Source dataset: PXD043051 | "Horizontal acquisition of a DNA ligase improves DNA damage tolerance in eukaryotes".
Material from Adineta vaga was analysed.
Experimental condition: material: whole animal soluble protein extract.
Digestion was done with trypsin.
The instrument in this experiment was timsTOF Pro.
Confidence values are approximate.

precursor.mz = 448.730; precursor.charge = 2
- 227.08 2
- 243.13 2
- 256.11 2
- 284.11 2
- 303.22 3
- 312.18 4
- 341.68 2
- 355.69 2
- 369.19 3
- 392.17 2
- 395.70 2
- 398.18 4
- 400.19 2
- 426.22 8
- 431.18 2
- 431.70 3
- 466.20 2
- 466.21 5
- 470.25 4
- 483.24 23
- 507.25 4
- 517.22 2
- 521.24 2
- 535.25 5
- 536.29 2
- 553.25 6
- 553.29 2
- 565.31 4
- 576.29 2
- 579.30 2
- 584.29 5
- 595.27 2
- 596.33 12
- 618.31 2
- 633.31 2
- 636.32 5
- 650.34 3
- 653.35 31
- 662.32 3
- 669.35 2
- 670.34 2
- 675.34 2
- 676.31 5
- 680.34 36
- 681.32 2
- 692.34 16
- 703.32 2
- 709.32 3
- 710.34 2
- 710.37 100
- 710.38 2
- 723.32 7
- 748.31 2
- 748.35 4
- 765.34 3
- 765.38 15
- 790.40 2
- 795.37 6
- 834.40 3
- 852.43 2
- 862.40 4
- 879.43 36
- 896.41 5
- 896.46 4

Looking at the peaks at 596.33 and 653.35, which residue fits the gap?
The residue matching the gap of 57.02 is glycine (G), residue mass 57.02.

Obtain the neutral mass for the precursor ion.
895.445 Da = 2 × (m/z − 1.00728).

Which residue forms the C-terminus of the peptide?
Arginine, symbol R.

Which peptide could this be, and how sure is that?
1. WGGLGNHR | 99%

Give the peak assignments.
{"312.18": "y2", "355.69": "y7(2+)", "426.22": "y3", "466.21": "y4-NH3", "483.24": "y4", "579.30": "y5-NH3", "596.33": "y5", "636.32": "y6-NH3", "653.35": "y6", "710.37": "y7", "896.46": "precursor"}

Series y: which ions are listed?
y2, y3, y4, y5, y6 and y7.

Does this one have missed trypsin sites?
No missed sites.

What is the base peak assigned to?
The peak at m/z 710.37 is y7: the last 7 residues (GGLGNHR), charge 1+.

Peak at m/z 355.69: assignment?
At m/z 355.69 the ion is y7(2+), which denotes the last 7 residues (GGLGNHR), charge 2+.